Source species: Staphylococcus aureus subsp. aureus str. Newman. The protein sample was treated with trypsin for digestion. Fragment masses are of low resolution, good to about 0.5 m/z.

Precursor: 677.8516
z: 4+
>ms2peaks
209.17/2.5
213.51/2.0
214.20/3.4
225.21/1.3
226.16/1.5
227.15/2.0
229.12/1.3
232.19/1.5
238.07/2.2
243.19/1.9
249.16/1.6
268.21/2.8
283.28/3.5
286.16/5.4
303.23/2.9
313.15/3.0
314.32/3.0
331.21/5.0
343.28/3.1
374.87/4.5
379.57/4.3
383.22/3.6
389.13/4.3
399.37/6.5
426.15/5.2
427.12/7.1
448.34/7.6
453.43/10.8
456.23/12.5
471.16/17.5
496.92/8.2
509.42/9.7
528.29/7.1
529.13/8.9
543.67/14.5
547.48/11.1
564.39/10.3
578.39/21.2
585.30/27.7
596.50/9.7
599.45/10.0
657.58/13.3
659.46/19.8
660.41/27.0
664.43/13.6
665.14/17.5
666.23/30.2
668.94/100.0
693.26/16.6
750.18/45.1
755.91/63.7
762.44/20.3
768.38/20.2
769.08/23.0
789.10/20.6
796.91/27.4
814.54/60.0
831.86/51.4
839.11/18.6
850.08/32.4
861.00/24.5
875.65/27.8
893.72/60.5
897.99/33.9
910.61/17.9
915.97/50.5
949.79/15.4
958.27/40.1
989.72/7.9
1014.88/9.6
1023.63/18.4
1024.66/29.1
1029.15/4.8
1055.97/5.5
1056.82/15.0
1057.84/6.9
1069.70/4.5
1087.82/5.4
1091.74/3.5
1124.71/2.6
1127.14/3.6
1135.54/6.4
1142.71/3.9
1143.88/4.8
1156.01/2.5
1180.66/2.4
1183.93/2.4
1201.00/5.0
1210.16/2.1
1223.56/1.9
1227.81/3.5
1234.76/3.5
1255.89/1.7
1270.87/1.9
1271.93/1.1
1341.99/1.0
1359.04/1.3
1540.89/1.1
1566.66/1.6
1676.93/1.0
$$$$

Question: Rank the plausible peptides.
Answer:
1. QSDITK(+8.01)IESANENDVDFYNLLK(+8.01)K(+8.01), 99%

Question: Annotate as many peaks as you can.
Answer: a3 (303.23), b3-H2O (313.15), b3 (331.21), b4-H2O (426.15), b4-NH3 (427.12), y7^2 (471.16), b5-NH3 (528.29), y8^2 (529.13), y13^3 (543.67), y9^2 (578.39), b6-NH3 (664.43), y11^2 (693.26), y19^3 (755.91), b14-H2O^2 (768.38), y13^2 (814.54), y21^3 (831.86), y14^2 (850.08), y22^3 (861.00), b16-H2O^2 (875.65), y15^2 (893.72), y16^2 or b17^2 (958.27), y17^2 (1014.88), y8 (1056.82), y8 isotope (1057.84), y20-H2O^2 (1180.66)

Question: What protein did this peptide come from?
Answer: Uncharacterized protein (NWMN_1923, A0A0H3KHS8), residues 62 to 84.